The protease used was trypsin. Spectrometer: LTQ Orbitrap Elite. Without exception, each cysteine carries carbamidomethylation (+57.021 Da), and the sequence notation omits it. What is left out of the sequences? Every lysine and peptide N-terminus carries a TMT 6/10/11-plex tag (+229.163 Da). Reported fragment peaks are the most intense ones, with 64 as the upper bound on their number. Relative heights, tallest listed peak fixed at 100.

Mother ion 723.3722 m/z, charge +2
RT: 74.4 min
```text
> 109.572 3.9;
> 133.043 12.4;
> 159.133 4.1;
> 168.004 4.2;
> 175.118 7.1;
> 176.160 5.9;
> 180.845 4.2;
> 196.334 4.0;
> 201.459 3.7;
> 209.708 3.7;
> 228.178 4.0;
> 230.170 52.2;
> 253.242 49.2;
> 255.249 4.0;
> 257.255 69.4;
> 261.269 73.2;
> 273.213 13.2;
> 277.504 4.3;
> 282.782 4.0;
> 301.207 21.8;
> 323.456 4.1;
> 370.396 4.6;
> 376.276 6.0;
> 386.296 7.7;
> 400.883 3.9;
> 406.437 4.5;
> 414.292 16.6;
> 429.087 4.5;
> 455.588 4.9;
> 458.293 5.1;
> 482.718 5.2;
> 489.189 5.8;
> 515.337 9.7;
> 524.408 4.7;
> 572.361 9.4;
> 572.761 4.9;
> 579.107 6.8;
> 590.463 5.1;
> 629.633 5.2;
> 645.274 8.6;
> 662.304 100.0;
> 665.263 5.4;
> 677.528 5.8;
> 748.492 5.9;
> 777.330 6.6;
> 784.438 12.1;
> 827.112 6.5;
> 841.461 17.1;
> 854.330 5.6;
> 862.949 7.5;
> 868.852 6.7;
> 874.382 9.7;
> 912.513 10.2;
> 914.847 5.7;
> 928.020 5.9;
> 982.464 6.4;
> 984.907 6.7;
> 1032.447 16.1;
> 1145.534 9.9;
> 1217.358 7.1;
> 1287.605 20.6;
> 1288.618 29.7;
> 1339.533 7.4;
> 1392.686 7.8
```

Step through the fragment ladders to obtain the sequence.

At charge 2+, a precursor m/z of 723.3722 gives a neutral mass of 1444.730 Da.

y series read C-terminus first; origin at water plus a proton (19.018):
y1 175.118: +156.100 = R
y? 662.304: +487.186 = an open gap
y? 777.330: +115.026 = a gap consistent with D
y? 874.382: +97.052 = P
y? 1032.447: +158.065 = a mass that would fit A + S, or G + T
y? 1145.534: +113.087 = L/I
From the last y ion to the intact peptide (MH+): 300.20 = A with the terminal +229.16

Stepping through the b ions from the N-terminus, beginning from a proton (1.007):
b1 301.207: +300.200 = A with the terminal +229.16
b2 414.292: +113.085 = L/I
b3 515.337: +101.045 = T
b4 572.361: +57.024 = G
b6 784.438: +212.077 = a mass that would fit D + P
b7 841.461: +57.023 = G

Across the two ladders, b 841.461 to the complement of y 175.118: 430.17 = an open gap

From these steps alone: ALTGP[115.026]G[430.17]R. I and L are not distinguished.

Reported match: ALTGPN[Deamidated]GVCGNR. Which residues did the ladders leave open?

115.026 Da is N[Deamidated], whose residues add up to 115.027.
430.17 Da is VC[Carbamidomethyl]GN, whose residues add up to 430.163.
Its calculated mass is 1444.730 Da, and the precursor gives 1444.730.

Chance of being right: 99%
Fragment matches: [(175.118, "y_1"), (662.304, "y_6"), (777.330, "y_7"), (874.382, "y_8"), (1032.447, "y_10"), (1145.534, "y_11"), (301.207, "b_1"), (414.292, "b_2"), (515.337, "b_3"), (572.361, "b_4"), (784.438, "b_6"), (841.461, "b_7"), (489.189, "y_4-NH3"), (645.274, "y_6-NH3"), (273.213, "a_1"), (386.296, "a_2"), (133.043, "imm. C(cam)"), (230.170, "tag ion")]